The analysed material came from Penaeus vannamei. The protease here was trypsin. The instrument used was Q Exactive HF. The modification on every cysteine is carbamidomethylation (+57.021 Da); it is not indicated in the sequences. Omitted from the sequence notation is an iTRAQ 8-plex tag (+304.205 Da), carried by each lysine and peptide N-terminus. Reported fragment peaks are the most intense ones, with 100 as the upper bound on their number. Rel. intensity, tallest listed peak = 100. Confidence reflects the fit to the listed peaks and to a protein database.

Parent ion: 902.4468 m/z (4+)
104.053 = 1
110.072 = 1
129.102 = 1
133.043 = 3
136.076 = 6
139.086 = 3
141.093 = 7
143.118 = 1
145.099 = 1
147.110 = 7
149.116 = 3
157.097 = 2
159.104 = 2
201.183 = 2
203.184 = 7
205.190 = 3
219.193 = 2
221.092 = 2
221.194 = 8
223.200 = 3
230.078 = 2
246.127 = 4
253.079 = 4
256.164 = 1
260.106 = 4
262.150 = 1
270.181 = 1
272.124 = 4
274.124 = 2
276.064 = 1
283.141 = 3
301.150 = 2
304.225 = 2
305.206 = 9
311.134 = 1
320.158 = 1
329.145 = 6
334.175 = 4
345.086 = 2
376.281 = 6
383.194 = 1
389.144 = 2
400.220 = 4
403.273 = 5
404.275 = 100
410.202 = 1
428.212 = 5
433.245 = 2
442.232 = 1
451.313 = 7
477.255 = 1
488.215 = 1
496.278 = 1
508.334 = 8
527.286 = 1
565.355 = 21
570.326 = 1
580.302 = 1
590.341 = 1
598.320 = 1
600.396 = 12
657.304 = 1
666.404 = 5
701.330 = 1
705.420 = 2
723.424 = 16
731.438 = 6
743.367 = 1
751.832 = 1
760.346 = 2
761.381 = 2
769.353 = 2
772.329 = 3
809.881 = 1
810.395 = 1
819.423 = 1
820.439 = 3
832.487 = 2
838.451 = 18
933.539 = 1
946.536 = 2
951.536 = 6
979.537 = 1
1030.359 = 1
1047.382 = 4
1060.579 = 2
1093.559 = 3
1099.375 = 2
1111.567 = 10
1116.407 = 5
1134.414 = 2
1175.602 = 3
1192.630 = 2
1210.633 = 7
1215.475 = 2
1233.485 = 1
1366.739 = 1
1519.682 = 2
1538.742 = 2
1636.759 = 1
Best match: VPVMTNNDCDSVYGIVGDGVVCIDGTGGK (almost certain)
Modified residues: only the fixed ones
Formula: C138[13C]14H248N40[15N]2O52S3
Calculated mass: 3605.7625 Da
Error: -1.2 ppm
Share of listed intensity explained: 68%
Backbone bonds with an ion: 20 of 28
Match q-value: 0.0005
Source protein: chymotrypsin (chymotrypsin A, O18487)
Protein positions: 188-216
Species: Penaeus vannamei
Specificity: one end was not made by the enzyme
Order not fixed by the main ion series: P2-V3, C9-V12, Y13-I15, G17-D18, G19-V20
Fragment ions: 451.313 -> y1 +K, 508.334 -> y2 +G, 565.355 -> y3 +G, 666.404 -> y4 +T, 723.424 -> y5 +G, 838.451 -> y6 +D, 951.536 -> y7 +I, 1111.567 -> y8 +C, 1210.633 -> y9 +V, 1366.739 -> y11 +GV, 1538.742 -> y13 +GD, 819.423 -> y14^2 +V, 404.275 -> b1 +V, 600.396 -> b3 +PV, 731.438 -> b4 +M, 832.487 -> b5 +T, 946.536 -> b6 +N, 1060.579 -> b7 +N, 1175.602 -> b8 +D, 1636.759 -> b12, 705.420 -> y5-H2O, 820.439 -> y6-H2O, 933.539 -> y7-H2O, 1093.559 -> y8-H2O, 1192.630 -> y9-H2O, 761.381 -> y13-NH3^2, 1519.682 -> b11-H2O, 376.281 -> a1, 129.102 -> int(VG-CO), 157.097 -> int(VG), 221.092 -> int(YG), 230.078 -> int(ND), 256.164 -> int(GVV), 260.106 -> int(VC), 270.181 -> int(GIV), 272.124 -> int(VGD), 276.064 -> int(DC), 320.158 -> int(VYG), 329.145 -> int(VGDG), 334.175 -> int(YGI), 389.144 -> int(CID), 433.245 -> int(VYGI), 488.215 -> int(VCID), 104.053 -> immonium M, 133.043 -> immonium C(cam), 136.076 -> immonium Y